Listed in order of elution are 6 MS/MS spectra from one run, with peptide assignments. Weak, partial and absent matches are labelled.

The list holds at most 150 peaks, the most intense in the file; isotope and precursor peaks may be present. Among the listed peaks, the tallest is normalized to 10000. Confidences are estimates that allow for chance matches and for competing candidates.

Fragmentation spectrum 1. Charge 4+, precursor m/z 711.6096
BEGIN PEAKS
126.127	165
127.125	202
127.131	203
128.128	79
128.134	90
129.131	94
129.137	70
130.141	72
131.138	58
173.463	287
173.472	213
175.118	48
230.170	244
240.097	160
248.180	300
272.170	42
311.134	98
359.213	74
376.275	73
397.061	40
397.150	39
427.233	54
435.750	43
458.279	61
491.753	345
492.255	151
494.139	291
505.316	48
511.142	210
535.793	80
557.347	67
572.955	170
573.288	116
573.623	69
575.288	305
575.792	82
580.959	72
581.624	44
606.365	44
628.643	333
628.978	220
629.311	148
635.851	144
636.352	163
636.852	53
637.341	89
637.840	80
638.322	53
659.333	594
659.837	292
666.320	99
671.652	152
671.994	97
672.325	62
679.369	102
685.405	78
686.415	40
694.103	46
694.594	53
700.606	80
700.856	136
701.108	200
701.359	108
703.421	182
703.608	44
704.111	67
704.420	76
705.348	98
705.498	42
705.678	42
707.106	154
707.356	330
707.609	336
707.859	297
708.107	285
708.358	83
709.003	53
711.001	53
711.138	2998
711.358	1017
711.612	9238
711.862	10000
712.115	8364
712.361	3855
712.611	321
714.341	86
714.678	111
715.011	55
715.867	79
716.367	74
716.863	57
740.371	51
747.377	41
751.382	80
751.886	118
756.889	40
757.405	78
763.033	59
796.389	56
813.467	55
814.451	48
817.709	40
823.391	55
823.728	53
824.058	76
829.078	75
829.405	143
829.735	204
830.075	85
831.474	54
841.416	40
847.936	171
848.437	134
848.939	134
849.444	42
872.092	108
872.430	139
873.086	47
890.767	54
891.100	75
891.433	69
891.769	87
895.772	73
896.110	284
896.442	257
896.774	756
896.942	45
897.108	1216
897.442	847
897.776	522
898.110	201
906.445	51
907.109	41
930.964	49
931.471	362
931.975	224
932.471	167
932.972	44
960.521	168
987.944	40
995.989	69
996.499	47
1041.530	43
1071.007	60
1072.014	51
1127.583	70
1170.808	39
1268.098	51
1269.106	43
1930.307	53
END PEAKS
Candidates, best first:
  [TMT6plex]-EVVQQGAADSAARPHDEQPTEK[TMT6plex] and a sodium ion in place of a proton (+21.982 Da), position not fixed by the fragments, probability 0.90
Observed mass: 2842.409 Da
Marked peaks: reporter at 126.127; reporter at 127.125; reporter at 127.131; reporter at 128.128; reporter at 128.134; reporter at 129.131; reporter at 129.137; reporter at 130.141; reporter at 131.138; whole tag at 230.170; b1 at 359.213; y1 at 376.275; b2 at 458.279; y6++ at 491.753; y6++ iso1 at 492.255; y2 at 505.316; b3 at 557.347; y13+++ at 572.955; y13+++ iso1 at 573.288; y13+++ iso2 at 573.623; y3 at 606.365; y9++ at 666.320; b17+++ at 671.652; b4 at 685.405; b4 iso1 at 686.415; y4 at 703.421; y4 iso1 at 704.420; p-H2O++++ at 707.106; p-NH3++++ at 707.356; p-NH3++++ iso1 at 707.609; p-NH3++++ iso2 at 707.859; p-NH3++++ iso3 at 708.107; p++++ at 711.612; p++++ iso1 at 711.862; p++++ iso2 at 712.115; p++++ iso3 at 712.361; b18+++ at 714.341; b18+++ iso1 at 714.678; b18+++ iso2 at 715.011; y19+++ at 763.033; b5 at 813.467; y5-NH3 at 814.451; b21+++ at 823.391; b21+++ iso1 at 823.728; b21+++ iso2 at 824.058; y21+++ at 829.078; y21+++ iso1 at 829.405; y21+++ iso2 at 829.735; y21+++ iso3 at 830.075; y5 at 831.474; b16++ at 931.471; b16++ iso1 at 931.975; b16++ iso2 at 932.471; b16++ iso3 at 932.972; b18++ at 1071.007; b9 at 1127.583

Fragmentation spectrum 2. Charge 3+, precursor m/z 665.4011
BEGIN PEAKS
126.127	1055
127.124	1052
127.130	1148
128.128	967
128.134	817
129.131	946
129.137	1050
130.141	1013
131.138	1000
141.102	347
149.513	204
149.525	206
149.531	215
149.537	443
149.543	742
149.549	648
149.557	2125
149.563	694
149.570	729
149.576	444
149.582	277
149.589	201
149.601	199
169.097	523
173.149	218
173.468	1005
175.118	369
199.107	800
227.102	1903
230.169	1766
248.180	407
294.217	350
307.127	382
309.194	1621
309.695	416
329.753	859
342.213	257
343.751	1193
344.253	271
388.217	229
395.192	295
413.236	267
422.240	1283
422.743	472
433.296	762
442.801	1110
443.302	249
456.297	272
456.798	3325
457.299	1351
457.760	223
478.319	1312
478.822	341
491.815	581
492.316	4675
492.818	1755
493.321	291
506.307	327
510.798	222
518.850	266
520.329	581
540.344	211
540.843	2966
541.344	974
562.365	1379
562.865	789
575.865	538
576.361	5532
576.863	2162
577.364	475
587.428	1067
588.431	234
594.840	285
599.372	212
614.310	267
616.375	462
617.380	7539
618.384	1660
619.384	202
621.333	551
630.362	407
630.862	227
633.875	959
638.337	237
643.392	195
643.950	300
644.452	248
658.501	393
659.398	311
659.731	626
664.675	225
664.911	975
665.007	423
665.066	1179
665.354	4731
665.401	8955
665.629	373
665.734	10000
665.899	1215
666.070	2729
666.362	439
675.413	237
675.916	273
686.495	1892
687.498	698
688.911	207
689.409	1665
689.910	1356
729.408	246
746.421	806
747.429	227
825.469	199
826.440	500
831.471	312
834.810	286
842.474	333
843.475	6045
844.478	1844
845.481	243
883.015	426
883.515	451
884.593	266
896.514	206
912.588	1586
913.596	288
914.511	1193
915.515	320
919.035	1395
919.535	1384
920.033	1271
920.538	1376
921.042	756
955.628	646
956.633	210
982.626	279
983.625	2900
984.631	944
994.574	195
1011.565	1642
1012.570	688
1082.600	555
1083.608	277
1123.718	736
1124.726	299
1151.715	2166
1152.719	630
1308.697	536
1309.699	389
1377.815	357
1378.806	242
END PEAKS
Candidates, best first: no confident match
Observed mass: 1993.181 Da

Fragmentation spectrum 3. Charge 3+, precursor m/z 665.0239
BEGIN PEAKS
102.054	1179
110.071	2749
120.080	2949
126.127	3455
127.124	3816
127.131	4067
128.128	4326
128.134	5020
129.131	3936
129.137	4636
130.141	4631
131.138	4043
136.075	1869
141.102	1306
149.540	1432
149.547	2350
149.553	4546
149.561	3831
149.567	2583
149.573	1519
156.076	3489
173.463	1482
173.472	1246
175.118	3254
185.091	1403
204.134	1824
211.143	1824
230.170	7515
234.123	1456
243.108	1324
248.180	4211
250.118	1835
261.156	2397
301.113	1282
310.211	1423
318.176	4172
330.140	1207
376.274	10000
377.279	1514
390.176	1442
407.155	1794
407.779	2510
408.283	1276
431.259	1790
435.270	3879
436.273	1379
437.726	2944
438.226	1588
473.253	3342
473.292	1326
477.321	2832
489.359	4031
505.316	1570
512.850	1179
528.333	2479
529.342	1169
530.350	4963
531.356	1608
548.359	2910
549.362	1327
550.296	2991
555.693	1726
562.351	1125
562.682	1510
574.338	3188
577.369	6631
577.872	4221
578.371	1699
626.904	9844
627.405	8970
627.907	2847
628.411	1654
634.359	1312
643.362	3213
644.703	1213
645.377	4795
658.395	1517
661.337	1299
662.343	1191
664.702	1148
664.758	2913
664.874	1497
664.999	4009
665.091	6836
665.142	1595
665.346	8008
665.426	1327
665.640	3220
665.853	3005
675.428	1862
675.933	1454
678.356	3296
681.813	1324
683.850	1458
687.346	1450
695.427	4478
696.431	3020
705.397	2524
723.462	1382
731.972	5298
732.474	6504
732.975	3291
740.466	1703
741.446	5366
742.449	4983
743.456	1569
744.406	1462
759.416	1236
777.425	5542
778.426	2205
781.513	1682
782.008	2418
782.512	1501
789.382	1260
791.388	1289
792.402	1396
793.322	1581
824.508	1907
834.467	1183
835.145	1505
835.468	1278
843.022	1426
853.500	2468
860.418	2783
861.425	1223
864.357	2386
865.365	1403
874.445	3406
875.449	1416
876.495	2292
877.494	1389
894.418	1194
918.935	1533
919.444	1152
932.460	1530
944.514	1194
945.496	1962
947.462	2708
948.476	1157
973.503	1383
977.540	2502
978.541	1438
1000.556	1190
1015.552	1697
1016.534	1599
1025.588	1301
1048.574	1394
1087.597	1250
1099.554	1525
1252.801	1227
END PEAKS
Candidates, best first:
  [TMT6plex]-AATTANDAATVVQN[Deamidated]FLR, probability 0.99
Mods: a TMT 6/10/11-plex tag on the N-terminus and deamidation on N14; Precursor error: +1.0 ppm; Observed mass: 1992.050 Da
Marked peaks: imm F at 120.080; reporter at 126.127; reporter at 127.124; reporter at 127.131; reporter at 128.128; reporter at 128.134; reporter at 129.131; reporter at 129.137; reporter at 130.141; reporter at 131.138; y1 at 175.118; whole tag at 230.170; y3 at 435.270; y3 iso1 at 436.273; b3 at 473.292; y4 at 550.296; b4 at 574.338; b5 at 645.377; y5-NH3 at 661.337; y5 at 678.356; b6 at 759.416; y6 at 777.425; y6 iso1 at 778.426; b7 at 874.445; b7 iso1 at 875.449; y7 at 876.495; y7 iso1 at 877.494; y8 at 977.540; y8 iso1 at 978.541; y9 at 1048.574; b10-H2O at 1099.554

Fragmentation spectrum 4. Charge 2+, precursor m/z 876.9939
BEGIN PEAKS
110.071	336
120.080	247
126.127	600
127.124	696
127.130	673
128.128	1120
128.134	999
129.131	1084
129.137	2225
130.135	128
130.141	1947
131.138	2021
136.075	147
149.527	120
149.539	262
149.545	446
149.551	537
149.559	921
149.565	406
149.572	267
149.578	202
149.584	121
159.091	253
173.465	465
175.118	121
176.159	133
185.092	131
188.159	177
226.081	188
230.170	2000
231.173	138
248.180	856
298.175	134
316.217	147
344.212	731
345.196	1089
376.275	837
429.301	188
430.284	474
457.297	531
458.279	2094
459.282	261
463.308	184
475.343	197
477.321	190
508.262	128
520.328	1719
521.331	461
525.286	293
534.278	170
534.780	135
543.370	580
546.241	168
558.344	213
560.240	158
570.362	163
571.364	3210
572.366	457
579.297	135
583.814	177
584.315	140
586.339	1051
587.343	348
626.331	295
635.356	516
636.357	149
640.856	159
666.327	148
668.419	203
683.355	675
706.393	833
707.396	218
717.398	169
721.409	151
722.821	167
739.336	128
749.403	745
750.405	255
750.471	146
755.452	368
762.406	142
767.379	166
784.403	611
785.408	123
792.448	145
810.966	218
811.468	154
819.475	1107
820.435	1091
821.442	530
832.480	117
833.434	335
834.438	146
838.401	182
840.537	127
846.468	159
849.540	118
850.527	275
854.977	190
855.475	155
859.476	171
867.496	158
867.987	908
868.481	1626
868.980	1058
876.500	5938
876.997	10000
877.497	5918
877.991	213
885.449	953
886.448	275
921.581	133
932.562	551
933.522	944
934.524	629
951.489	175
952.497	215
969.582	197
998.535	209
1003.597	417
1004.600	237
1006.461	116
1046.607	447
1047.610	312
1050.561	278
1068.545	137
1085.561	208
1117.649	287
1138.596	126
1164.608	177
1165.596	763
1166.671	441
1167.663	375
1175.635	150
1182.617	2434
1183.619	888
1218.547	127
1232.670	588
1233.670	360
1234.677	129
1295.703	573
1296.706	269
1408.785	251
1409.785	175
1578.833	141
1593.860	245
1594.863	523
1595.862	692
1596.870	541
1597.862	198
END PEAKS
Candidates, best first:
  [TMT6plex]-NLEYAILADGSK[TMT6plex] at M+1, probability 0.90
Mods: a TMT 6/10/11-plex tag on the N-terminus and a TMT 6/10/11-plex tag on K12; Observed mass: 1751.973 Da (M+1 peak)
Marked peaks: reporter at 126.127; reporter at 127.124; reporter at 127.130; reporter at 128.128; reporter at 128.134; reporter at 129.131; reporter at 129.137; reporter at 130.135; reporter at 130.141; reporter at 131.138; imm Y at 136.075; whole tag at 230.170; whole tag iso1 at 231.173; a1 at 316.217; b1 at 344.212; y1 at 376.275; a2 at 429.301; b2 at 457.297; y2 at 463.308; y3 at 520.328; y3 iso1 at 521.331; a3 at 558.344; b3 at 586.339; b3 iso1 at 587.343; y4 at 635.356; y4 iso1 at 636.357; y5 at 706.393; y5 iso1 at 707.396; a4 at 721.409; b4 at 749.403; b4 iso1 at 750.405; a5 at 792.448; y6 at 819.475; b5 at 820.435; b5 iso1 at 821.442; p-H2O++ at 867.496; p-NH3++ at 867.987; p-NH3++ iso1 at 868.481; p-NH3++ iso2 at 868.980; p++ at 876.500; p++ iso1 at 876.997; p++ iso2 at 877.497; y7 at 932.562; b6 at 933.522; b6 iso1 at 934.524; y8 at 1003.597; y8 iso1 at 1004.600; b7 at 1046.607; b7 iso1 at 1047.610; b8 at 1117.649; y9 at 1166.671; b9 at 1232.670; b9 iso1 at 1233.670; b9 iso2 at 1234.677; y10 at 1295.703; y10 iso1 at 1296.706; y11 at 1408.785; y11 iso1 at 1409.785

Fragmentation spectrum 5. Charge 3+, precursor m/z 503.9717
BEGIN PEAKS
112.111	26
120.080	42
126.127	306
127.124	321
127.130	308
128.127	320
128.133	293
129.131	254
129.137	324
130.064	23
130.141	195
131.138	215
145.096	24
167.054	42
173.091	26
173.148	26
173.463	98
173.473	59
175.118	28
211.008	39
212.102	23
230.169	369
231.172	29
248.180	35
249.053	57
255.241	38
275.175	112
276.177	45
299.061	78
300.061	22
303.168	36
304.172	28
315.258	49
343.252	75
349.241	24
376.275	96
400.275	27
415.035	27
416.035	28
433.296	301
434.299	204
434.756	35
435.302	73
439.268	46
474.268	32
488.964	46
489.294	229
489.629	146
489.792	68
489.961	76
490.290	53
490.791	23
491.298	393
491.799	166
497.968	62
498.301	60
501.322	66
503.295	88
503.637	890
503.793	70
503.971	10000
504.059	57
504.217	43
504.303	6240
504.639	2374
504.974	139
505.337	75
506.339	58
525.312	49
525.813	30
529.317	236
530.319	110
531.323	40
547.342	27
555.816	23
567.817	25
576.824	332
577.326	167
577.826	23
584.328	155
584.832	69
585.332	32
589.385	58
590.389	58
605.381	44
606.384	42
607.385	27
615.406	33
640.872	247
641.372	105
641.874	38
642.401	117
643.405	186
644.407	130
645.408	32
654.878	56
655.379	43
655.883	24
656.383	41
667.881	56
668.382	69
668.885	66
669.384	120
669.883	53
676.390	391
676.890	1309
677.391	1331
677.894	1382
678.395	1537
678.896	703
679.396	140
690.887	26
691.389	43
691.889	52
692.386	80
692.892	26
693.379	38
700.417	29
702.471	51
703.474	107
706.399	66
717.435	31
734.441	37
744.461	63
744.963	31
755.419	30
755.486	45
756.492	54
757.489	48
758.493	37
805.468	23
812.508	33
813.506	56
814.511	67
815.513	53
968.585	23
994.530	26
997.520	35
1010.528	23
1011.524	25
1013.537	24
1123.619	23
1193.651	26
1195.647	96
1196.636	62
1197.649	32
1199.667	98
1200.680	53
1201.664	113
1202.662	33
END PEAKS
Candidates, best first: unidentified
Observed mass: 1508.893 Da

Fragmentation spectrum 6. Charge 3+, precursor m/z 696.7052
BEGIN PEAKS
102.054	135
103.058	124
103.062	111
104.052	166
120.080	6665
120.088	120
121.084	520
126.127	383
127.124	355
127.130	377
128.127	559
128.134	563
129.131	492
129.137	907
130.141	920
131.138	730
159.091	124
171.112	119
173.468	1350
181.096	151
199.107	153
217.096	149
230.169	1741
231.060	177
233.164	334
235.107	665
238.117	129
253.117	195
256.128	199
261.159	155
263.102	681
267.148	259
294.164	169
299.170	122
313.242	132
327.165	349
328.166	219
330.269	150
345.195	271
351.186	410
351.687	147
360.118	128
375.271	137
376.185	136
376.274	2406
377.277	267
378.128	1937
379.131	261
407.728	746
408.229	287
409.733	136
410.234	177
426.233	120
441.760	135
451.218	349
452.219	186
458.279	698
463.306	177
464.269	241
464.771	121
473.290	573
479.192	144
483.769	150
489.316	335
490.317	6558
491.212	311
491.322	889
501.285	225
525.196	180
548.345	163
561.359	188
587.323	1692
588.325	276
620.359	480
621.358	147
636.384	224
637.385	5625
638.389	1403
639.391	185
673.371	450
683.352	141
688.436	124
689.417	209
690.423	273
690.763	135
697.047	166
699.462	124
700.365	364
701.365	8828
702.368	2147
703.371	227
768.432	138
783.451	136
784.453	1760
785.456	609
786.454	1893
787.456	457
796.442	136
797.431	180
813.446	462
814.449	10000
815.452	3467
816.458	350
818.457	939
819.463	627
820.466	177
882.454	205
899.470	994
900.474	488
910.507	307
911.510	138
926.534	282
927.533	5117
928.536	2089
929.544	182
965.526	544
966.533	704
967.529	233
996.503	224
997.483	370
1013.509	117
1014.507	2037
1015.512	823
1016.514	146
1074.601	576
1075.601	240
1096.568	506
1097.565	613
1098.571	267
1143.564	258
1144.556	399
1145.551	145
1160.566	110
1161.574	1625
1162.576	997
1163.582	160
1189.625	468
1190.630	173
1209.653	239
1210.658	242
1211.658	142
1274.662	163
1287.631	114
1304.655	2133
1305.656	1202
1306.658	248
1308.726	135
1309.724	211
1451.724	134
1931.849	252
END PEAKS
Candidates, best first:
  [TMT6plex]-DLENLLFDDFFNK[TMT6plex], probability 0.99
Mods: a TMT 6/10/11-plex tag on the N-terminus and a TMT 6/10/11-plex tag on K13; Precursor error: -2.1 ppm; Observed mass: 2087.094 Da
Marked peaks: imm E at 102.054; imm F at 120.080; imm F iso1 at 121.084; reporter at 126.127; reporter at 127.124; reporter at 127.130; reporter at 128.127; reporter at 128.134; reporter at 129.131; reporter at 129.137; reporter at 130.141; reporter at 131.138; whole tag at 230.169; int DD at 231.060; int LF-CO at 233.164; int FD-CO at 235.107; int LF at 261.159; int FD at 263.102; b1 at 345.195; int LFD at 376.185; y1 at 376.274; y1 iso1 at 377.277; int FDD at 378.128; int FDD iso1 at 379.131; b2 at 458.279; y2-NH3 at 473.290; y2 at 490.317; int LFDD at 491.212; y2 iso1 at 491.322; int FDDF at 525.196; b3 at 587.323; b3 iso1 at 588.325; y3-NH3 at 620.359; y3-NH3 iso1 at 621.358; y3 at 637.385; y3 iso1 at 638.389; y3 iso2 at 639.391; a4 at 673.371; b4-H2O at 683.352; b4 at 701.365; b4 iso1 at 702.368; b4 iso2 at 703.371; y4 at 784.453; y4 iso1 at 785.456; a5 at 786.454; a5 iso1 at 787.456; b5-H2O at 796.442; b5 at 814.449; b5 iso1 at 815.452; b5 iso2 at 816.458; y5-NH3 at 882.454; b6-NH3 at 910.507; b6-NH3 iso1 at 911.510; b6 at 927.533; b6 iso1 at 928.536; b6 iso2 at 929.544; y6-H2O at 996.503; y6-NH3 at 997.483; y6 at 1014.507; y6 iso1 at 1015.512; y6 iso2 at 1016.514; b7 at 1074.601; b7 iso1 at 1075.601; y7-H2O at 1143.564; y7-NH3 at 1144.556; y7-NH3 iso1 at 1145.551; y7 at 1161.574; y7 iso1 at 1162.576; y7 iso2 at 1163.582; b8 at 1189.625; b8 iso1 at 1190.630; y8 at 1274.662; b9-NH3 at 1287.631; b9 at 1304.655; b9 iso1 at 1305.656; b9 iso2 at 1306.658; b10 at 1451.724

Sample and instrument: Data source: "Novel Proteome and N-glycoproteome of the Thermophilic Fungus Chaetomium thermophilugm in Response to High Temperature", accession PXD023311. Material from Thermochaetoides thermophila was analysed. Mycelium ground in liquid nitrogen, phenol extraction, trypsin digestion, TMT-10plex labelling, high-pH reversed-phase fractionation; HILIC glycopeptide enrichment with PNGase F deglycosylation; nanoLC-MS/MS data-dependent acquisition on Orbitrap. The sample: strain: CGMCC 3.17990; material: mycelium; medium: CCM medium; time: 3 days growth; temperature: 30, 50 and 55 °C mixed in one TMT set; fraction: 1. The digestion used trypsin. Instrument used: Q Exactive Plus. Fragmentation used: HCD.